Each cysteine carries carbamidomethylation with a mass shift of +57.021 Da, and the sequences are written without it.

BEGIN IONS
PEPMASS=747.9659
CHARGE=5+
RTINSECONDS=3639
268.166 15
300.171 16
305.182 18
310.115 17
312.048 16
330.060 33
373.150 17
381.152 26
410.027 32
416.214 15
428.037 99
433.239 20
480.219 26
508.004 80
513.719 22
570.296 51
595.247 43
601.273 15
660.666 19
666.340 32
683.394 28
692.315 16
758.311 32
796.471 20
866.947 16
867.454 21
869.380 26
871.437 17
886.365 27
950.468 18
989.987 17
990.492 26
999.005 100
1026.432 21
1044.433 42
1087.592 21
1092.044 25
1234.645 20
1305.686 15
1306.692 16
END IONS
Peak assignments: 305.182 y3 +GTK, 433.239 y4 +Q, 570.296 y5 +H, 683.394 y6 +I, 796.471 y7 +L, 1087.592 y9 +YQ, 1234.645 y10 +F, 1305.686 y11 +A, 871.437 y15^2+, 950.468 y17^2+ +GT, 999.005 y18^2+ +P, 666.340 y18^3+, 1092.044 y20^2+ +GE, 310.115 b3 +N(deam)GH, 381.152 b4 +A, 480.219 b5 +V, 595.247 b6 +D, 758.311 b7 +Y, 886.365 b8 +Q, 1044.433 b10 +TG, 416.214 y4-NH3, 989.987 y18-H2O^2+, 990.492 y18-NH3^2+, 1026.432 b10-H2O, 513.719 b10-H2O^2+, 268.166 int GPI, 300.171 int IW, 373.150 int WGE, 1306.692 y11 13C
Sequence: N(deam)GHAVDYQTGPIIWGEPGTNGQHAFYQLIHQGTK - high
Elemental formula: C168H243N47O51
Calculated monoisotopic mass: 3734.7866 Da
Mass error: +1.7 ppm
Intensity explained: 67%
Cleavages seen: 19 of 33
Species: Klebsiella pneumoniae
Neutral mass: 3734.793 Da

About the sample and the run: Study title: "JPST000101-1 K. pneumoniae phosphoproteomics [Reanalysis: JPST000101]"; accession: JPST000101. organism=Klebsiella pneumoniae. Conditions of this sample: extract: phosphopeptide enrichment. The digesting enzyme was trypsin. Note that the instrument was TripleTOF 5600.